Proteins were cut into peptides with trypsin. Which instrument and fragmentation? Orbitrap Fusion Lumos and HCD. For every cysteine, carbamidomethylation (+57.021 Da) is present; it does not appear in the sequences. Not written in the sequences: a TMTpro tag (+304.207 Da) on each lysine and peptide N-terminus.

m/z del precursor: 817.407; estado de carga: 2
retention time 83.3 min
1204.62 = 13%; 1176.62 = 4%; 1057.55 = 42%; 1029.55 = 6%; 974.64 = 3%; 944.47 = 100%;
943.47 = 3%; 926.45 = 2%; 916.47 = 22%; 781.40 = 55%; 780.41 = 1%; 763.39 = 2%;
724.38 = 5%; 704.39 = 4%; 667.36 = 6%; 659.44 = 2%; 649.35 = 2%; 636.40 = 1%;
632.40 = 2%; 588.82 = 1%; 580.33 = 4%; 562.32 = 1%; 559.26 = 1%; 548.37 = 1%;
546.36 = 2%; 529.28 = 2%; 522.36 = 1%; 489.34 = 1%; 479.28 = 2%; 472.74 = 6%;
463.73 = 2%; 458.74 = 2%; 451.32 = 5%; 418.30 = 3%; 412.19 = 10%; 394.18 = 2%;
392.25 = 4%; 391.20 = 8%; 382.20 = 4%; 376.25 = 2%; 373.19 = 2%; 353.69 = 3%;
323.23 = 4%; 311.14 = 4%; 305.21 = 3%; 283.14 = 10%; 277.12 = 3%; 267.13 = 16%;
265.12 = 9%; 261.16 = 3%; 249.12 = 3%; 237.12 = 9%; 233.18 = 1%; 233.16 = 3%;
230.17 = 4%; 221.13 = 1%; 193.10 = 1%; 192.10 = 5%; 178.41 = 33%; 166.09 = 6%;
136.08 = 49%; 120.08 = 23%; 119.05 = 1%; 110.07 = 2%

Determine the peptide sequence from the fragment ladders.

The 2+ precursor ion, m/z 817.407, has neutral mass 1632.799 Da.

We read the b series from the N-terminus, starting from a proton (1.007):
b1 392.25: +391.24 = S with the terminal +304.21
b2 479.28: +87.03 = S
b3 580.33: +101.05 = T
b4 667.36: +87.03 = S
b5 724.38: +57.02 = G
b6 781.40: +57.02 = G
b7 944.47: +163.07 = Y
b8 1057.55: +113.08 = L/I
b9 1204.62: +147.07 = F
Spacing between the final b ion and MH+ minus water: 411.18 = a gap, left open

Result: SSTSGGYLF(411.18 Da), incomplete where a mass is shown. Read L as L or I.

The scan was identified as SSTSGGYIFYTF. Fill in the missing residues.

The gap of 411.18 is YTF, calculated 411.179.
The peptide's calculated mass is 1632.800 Da.

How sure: near certain, 99%
Assignments: [(120.08, "imm(F)"), (136.08, "imm(Y)"), (166.09, "y1"), (233.16, "internal IF-CO"), (237.12, "internal YT-CO"), (249.12, "y2-H2O"), (261.16, "internal IF"), (265.12, "internal YT"), (267.13, "y2"), (283.14, "internal FY-CO"), (305.21, "cleaved tag"), (311.14, "internal FY"), (392.25, "b1"), (412.19, "y3-H2O"), (479.28, "b2"), (559.26, "y4-H2O"), (562.32, "b3-H2O"), (580.33, "b3"), (649.35, "b4-H2O"), (667.36, "b4"), (724.38, "b5"), (763.39, "b6-H2O"), (781.40, "b6"), (916.47, "a7"), (926.45, "b7-H2O"), (944.47, "b7"), (1029.55, "a8"), (1057.55, "b8"), (1176.62, "a9"), (1204.62, "b9")]